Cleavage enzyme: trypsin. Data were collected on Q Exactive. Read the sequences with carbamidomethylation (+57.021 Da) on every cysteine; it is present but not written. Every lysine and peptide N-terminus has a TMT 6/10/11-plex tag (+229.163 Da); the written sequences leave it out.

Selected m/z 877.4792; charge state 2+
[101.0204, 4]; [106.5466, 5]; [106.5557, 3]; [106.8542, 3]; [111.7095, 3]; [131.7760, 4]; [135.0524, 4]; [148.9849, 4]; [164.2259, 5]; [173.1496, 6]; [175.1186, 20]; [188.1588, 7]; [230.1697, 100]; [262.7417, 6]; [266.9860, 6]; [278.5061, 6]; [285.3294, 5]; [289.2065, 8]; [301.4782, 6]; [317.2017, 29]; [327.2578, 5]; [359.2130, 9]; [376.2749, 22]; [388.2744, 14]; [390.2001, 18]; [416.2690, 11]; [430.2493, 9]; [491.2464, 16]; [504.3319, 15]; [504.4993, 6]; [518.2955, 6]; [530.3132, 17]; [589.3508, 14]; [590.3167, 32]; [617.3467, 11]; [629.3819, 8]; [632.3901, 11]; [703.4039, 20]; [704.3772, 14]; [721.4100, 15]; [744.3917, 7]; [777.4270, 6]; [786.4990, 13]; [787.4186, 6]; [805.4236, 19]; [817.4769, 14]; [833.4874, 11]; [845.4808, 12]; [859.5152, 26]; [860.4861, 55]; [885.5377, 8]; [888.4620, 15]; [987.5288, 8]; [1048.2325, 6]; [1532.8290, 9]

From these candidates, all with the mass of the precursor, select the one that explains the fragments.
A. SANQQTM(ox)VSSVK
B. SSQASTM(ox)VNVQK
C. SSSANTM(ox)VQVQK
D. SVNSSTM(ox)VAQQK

Answer: D

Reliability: 0.99
Interpreted peaks: y1 +K 376.2749 | y2 +Q 504.3319 | y3 +Q 632.3901 | b1 +S 317.2017 | b2 +V 416.2690 | b3 +N 530.3132 | b4 +S 617.3467 | b5 +S 704.3772 | b6 +T 805.4236 | y6-CH4SO 885.5377 | b6-H2O 787.4186 | b7-CH4SO 888.4620 | b8-CH4SO 987.5288 | a1 289.2065 | a2 388.2744 | a4 589.3508 | a6 777.4270 | parent-CH4SO^2+ 845.4808 | cleaved tag 230.1697